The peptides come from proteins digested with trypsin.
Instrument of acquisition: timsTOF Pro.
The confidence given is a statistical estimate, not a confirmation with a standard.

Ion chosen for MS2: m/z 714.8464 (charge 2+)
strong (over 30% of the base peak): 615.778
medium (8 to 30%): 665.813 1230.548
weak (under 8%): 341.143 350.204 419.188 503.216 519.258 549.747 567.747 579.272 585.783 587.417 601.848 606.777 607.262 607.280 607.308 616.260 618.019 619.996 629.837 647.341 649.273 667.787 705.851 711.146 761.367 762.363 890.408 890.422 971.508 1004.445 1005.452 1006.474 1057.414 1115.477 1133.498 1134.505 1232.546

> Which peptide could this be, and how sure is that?
VVPENEDKVEDR, secure

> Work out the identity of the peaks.
int PEN	341.143
y3	419.188
y10-H2O²⁺	606.777
y10-NH3²⁺	607.262
y10-H2O²⁺ iso1	607.280
y10²⁺	615.778
prec-H2O²⁺	705.851
y6	761.367
y7	890.422
y8	1004.445
y8 iso1	1005.452
y9-H2O	1115.477
y9	1133.498
y9 iso1	1134.505
y10	1230.548